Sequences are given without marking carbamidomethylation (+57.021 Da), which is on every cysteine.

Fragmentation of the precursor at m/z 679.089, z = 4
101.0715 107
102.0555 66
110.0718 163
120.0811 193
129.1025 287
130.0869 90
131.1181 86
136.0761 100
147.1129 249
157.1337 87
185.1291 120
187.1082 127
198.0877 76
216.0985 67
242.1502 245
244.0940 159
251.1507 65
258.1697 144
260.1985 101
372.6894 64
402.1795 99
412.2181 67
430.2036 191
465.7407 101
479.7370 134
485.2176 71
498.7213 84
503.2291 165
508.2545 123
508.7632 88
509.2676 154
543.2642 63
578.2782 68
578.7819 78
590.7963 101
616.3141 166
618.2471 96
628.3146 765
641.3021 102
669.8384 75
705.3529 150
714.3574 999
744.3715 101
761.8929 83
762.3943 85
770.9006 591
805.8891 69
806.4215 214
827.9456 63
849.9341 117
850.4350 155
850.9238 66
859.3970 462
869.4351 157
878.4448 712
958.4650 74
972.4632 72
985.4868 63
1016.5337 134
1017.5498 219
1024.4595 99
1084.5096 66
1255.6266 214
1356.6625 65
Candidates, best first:
  IQCTLQDVGSALATPCSSAREAHLK | 99%
Modifications: only the fixed ones
Monoisotopic mass: 2712.3323 Da
Explained intensity: 72%
Bond coverage: 15 of 24
Source protein: Corrinoid adenosyltransferase MMAB (MMAB, Q96EY8)
Protein positions: 117-141
Organism: Homo sapiens
Measured neutral mass: 2712.327 Da
Labelled peaks:
147.1129: y1
260.1985: y2
1255.6266: y11
628.3146: y11++
1356.6625: y12
714.3574: y13++
770.9006: y14++
806.4215: y15++
849.9341: y16++
878.4448: y17++
985.4868: y19++
242.1502: b2
402.1795: b3
503.2291: b4
616.3141: b5
744.3715: b6
859.3970: b7
958.4650: b8
129.1025: y1-H2O
130.0869: y1-NH3
669.8384: y12-H2O++
705.3529: y13-H2O++
761.8929: y14-H2O++
762.3943: y14-NH3++
869.4351: y17-H2O++
485.2176: b4-H2O
1084.5096: b10-H2O
157.1337: int AL-CO
185.1291: int AL
198.0877: int GSA-H2O
216.0985: int GSA
244.0940: int QD
251.1507: int HL
101.0715: imm. Q
102.0555: imm. E
110.0718: imm. H
850.4350: y16++ iso1

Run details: The sample material stems from Homo sapiens. Proteins were digested with trypsin. Peptides were fragmented with HCD.